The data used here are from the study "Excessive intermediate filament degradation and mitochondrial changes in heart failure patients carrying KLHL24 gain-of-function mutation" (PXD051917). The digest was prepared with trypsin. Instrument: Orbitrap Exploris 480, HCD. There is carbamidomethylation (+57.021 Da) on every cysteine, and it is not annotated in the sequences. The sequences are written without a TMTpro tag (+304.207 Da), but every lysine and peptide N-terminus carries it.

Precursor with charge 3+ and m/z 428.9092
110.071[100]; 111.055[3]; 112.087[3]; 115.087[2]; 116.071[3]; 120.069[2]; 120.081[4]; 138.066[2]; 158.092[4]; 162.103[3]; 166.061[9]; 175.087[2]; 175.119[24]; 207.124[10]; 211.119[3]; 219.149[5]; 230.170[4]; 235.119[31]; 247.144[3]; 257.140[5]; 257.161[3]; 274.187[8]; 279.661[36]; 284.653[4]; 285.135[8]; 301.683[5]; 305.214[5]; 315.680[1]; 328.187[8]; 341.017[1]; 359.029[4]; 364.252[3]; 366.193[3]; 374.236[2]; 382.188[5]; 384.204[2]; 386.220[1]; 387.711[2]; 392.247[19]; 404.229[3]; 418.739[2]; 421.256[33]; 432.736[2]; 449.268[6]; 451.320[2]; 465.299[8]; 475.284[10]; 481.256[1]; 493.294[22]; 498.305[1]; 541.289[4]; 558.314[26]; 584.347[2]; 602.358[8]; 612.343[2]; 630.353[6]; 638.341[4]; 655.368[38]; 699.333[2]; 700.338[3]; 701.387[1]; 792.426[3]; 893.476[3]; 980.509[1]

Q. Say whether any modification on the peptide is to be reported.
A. Nope.

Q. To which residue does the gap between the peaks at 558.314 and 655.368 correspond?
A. The step is 97.054; proline (P) has residue mass 97.053 and matches it.

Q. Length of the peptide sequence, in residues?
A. 8 residues.

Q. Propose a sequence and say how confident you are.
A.
1. STHPHFVR (confidence 0.99)

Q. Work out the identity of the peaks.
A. 110.071 -> imm(H); 655.368 -> y5; 279.661 -> y4++; 421.256 -> y3; 235.119 -> int. HP; 558.314 -> y4; 175.119 -> y1; 493.294 -> b2; 392.247 -> b1; 475.284 -> b2-H2O; 207.124 -> int. HP-CO; 602.358 -> a3; 285.135 -> int. HF; 328.187 -> y5++; 465.299 -> a2; 274.187 -> y2; 630.353 -> b3; 382.188 -> int. PHF; 257.140 -> int. HF-CO; 305.214 -> intact tag; 219.149 -> int. FV-CO; 158.092 -> y1-NH3; 120.081 -> imm(F); 638.341 -> y5-NH3; 541.289 -> y4-NH3; 404.229 -> y3-NH3; 247.144 -> int. FV; 364.252 -> a1; 792.426 -> y6; 112.087 -> imm(R-NH3); 257.161 -> y2-NH3; 893.476 -> y7; 384.204 -> int. HFV; 432.736 -> b5++; 612.343 -> b3-H2O; 315.680 -> b3++; 481.256 -> int. PHFV